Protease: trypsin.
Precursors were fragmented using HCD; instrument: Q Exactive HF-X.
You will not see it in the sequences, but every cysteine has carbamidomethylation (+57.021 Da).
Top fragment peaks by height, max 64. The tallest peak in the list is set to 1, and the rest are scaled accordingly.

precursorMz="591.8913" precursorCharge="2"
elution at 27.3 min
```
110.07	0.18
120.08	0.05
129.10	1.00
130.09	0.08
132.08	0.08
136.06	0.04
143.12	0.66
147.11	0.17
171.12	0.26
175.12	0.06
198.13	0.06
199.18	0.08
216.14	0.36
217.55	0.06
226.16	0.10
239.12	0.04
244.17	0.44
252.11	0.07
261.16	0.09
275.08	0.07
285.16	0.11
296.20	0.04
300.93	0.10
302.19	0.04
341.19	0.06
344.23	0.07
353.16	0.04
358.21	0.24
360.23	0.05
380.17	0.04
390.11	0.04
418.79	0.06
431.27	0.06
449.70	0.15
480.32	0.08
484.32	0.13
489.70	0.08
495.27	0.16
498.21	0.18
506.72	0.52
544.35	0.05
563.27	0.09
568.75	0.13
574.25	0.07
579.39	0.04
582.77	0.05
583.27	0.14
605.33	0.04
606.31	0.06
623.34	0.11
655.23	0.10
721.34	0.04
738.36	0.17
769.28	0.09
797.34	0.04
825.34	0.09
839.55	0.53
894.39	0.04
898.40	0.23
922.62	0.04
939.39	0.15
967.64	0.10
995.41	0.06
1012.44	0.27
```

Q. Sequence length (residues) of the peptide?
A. 11 residues in total.

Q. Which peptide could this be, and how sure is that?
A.
1. SKKPVVLAVNK: 0.99

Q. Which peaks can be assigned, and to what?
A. 147.11 y1, 261.16 y2, 360.23 y3, 431.27 y4, 544.35 y5, 839.55 y8, 967.64 y9, 484.32 y9 2+, 216.14 b2, 344.23 b3, 922.62 b9, 129.10 y1-H2O, 130.09 y1-NH3, 198.13 b2-H2O

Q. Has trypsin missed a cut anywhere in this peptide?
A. 1 in total, after K2.